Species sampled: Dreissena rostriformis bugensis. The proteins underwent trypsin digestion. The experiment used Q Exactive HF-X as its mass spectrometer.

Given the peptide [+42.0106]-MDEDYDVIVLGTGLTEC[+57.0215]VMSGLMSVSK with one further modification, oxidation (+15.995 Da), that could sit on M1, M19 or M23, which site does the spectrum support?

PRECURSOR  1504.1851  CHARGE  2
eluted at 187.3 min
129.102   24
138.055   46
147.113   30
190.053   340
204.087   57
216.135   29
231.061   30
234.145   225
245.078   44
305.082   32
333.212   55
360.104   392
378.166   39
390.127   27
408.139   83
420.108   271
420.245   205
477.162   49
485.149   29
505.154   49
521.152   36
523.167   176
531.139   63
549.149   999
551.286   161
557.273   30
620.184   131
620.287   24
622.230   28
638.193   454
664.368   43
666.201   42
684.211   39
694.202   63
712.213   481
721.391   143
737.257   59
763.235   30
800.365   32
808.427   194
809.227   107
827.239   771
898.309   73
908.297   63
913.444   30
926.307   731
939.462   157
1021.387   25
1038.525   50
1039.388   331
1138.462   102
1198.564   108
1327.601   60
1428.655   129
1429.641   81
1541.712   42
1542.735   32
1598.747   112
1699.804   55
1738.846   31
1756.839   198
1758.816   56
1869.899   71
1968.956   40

The signal assigned to b4 at 549.149, b6 at 827.239 and b7 at 926.307 is compatible with M1 and not with M19. Fits M1, not M23: b4 at 549.149, b6 at 827.239 and b7 at 926.307. M1 bears the modification, and the peptide is [+42.0106]-M[+15.9949]DEDYDVIVLGTGLTEC[+57.0215]VMSGLMSVSK.

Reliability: 0.98
Marked peaks:
- b4, 549.15
- b6, 827.24
- b7, 926.31
- b5, 712.21
- internal DED, 360.10
- b1, 190.05
- b8, 1039.39
- y2, 234.15
- y4, 420.25
- y17, 1756.84
- y8, 808.43
- internal DEDY, 523.17
- y5, 551.29
- y9, 939.46
- y7, 721.39
- y13, 1428.66
- y15, 1598.75
- y11, 1198.56
- b6-H2O, 809.23
- b9, 1138.46
- internal EDY, 408.14
- a7, 898.31
- y18, 1869.90
- b4-H2O, 531.14
- b7-H2O, 908.30
- b5-H2O, 694.20
- y12, 1327.60
- y3, 333.21
- y16, 1699.80
- y10, 1038.53
- internal DE, 245.08
- y6, 664.37
- y19, 1968.96
- internal YDV, 378.17
- a4, 521.15
- b2, 305.08
- y1, 147.11
- y2-H2O, 216.14
- b4-CH4SO, 485.15
- internal EDY-H2O, 390.13
- b8-H2O, 1021.39
- y1-H2O, 129.10